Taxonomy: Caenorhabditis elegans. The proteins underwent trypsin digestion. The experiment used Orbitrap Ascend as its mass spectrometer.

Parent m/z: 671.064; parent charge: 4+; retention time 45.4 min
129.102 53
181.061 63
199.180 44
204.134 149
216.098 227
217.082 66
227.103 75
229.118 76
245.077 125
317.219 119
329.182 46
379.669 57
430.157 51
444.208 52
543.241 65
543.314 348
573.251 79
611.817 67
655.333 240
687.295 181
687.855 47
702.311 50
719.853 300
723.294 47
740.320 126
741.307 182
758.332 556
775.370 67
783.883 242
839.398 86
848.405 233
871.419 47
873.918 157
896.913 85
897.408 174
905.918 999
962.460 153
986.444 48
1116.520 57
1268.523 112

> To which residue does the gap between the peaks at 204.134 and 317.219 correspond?
Measured gap 113.085 versus residue mass 113.084: a match to leucine or isoleucine (L/I).

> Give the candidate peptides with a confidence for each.
SQLDENAIDEQESYRNM(ox)VPEIGK - 0.99

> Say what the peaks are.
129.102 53 y1-H2O
181.061 63 ?
199.180 44 ?
204.134 149 y2
216.098 227 b2
217.082 66 int ES
227.103 75 int PE
229.118 76 int LD
245.077 125 int DE
317.219 119 y3
329.182 46 b3
379.669 57 ?
430.157 51 int DENA
444.208 52 b4
543.241 65 ?
543.314 348 y5
573.251 79 b5
611.817 67 y10++
655.333 240 y11++
687.295 181 b6
687.855 47 y12-CH4SO++
702.311 50 ?
719.853 300 y12++
723.294 47 ?
740.320 126 b7-H2O
741.307 182 b7-NH3
758.332 556 b7
775.370 67 y13-NH3++
783.883 242 y13++
839.398 86 y14-H2O++
848.405 233 y14++
871.419 47 b8
873.918 157 y15-CH4SO++
896.913 85 y15-H2O++
897.408 174 y15-NH3++
905.918 999 y15++
962.460 153 y16++
986.444 48 b9
1116.520 57 ?
1268.523 112 ?

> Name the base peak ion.
Ion y15++ is the peak at m/z 905.918: the last 15 residues (DEQESYRNMVPEIGK), charge 2+.